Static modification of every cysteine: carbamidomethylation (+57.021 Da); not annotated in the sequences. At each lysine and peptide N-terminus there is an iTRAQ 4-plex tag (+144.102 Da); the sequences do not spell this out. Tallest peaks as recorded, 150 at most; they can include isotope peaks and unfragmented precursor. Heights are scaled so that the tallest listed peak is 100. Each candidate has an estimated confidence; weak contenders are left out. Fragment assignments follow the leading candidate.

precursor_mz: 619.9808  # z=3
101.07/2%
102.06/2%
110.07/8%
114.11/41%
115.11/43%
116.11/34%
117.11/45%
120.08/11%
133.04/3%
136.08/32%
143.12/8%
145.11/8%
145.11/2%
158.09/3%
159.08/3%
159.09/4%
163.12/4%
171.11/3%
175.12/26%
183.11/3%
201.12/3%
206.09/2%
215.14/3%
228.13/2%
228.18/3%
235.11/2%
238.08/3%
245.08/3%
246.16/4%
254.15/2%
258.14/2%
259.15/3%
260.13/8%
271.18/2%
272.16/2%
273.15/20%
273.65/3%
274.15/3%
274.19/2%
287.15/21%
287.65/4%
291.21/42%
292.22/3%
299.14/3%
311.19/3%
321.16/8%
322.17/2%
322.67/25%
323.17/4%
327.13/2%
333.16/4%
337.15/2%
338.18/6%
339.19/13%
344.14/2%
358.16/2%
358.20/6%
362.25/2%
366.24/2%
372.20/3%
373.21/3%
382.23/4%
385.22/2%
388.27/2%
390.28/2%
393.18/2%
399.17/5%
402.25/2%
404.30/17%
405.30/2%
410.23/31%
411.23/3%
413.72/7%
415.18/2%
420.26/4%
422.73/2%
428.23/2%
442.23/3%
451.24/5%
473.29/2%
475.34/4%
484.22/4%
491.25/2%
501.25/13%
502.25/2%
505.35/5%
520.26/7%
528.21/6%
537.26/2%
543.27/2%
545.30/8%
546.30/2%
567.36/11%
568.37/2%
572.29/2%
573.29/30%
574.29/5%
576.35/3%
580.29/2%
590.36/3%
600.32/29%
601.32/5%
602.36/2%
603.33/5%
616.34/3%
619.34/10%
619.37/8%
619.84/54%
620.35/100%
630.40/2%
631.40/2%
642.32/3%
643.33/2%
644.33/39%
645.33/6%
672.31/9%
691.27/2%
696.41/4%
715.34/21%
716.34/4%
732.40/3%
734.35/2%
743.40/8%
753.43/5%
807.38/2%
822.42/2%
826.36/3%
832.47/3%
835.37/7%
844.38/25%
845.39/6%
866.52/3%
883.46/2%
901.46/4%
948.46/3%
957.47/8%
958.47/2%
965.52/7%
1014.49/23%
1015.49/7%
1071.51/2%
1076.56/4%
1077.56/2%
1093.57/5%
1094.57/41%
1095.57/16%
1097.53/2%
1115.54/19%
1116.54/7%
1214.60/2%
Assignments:
- 102.06: Imm-E
- 110.07: Imm-H
- 114.11: reporter ion
- 115.11: reporter ion
- 116.11: reporter ion
- 117.11: reporter ion
- 136.08: Imm-Y
- 143.12: int(AV-28)
- 145.11: tag ion
- 158.09: y1-17
- 159.08: int(TG)
- 171.11: int(AV)
- 175.12: y1
- 183.11: int(VT-18)
- 201.12: int(VT)
- 235.11: int(AY)
- 245.08: int(ED)
- 254.15: int(AVT-18)
- 258.14: int(VTG)
- 272.16: int(AVT)
- 287.15: b4^2
- 287.65: b4^2+i
- 299.14: int(YY-28)
- 311.19: a2
- 321.16: y2-17
- 322.67: b5^2
- 323.17: b5^2+i
- 327.13: int(YY)
- 338.18: y2
- 339.19: b2
- 344.14: int(EDV)
- 358.16: int(LED)
- 372.20: b6^2
- 382.23: a3
- 410.23: b3
- 411.23: b3+i
- 413.72: b7-18^2
- 415.18: int(GLED)
- 422.73: b7^2
- 442.23: b8-18^2
- 451.24: b8^2
- 484.22: y3-17
- 501.25: y3
- 502.25: y3+i
- 545.30: a4
- 546.30: a4+i
- 573.29: b4
- 574.29: b4+i
- 600.32: y4
- 601.32: y4+i
- 616.34: a5
- 644.33: b5
- 645.33: b5+i
- 715.34: y5
- 716.34: y5+i
- 743.40: b6
- 844.38: y6
- 845.39: y6+i
- 883.46: b8-18
- 901.46: b8
- 957.47: y7
- 958.47: y7+i
- 1014.49: y8
- 1015.49: y8+i
- 1097.53: y9-18
- 1115.54: y9
- 1116.54: y9+i
- 1214.60: y10
Candidate: GHAYAVTGLEDVYYR
Assignment confidence: 99%
Also possible: none close
Mods: only the fixed ones
Theoretical neutral mass: 1856.9179 Da
Mass error: +1.4 ppm
Matched intensity: 56%
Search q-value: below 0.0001
From protein: Calpain-11 (Capn11, Q6J756)
Position in protein: 271-285
Protein's organism: Mus musculus
Observed mass: 1856.921 Da
Residues whose order the peaks leave open: G1-H2

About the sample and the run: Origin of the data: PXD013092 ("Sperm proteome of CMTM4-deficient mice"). Origin (species): Mus musculus. Sample details: material: sperm; itraq mix: Cmtm4 knockout and wild type. The proteins were cleaved with trypsin. Spectrometer: Q Exactive.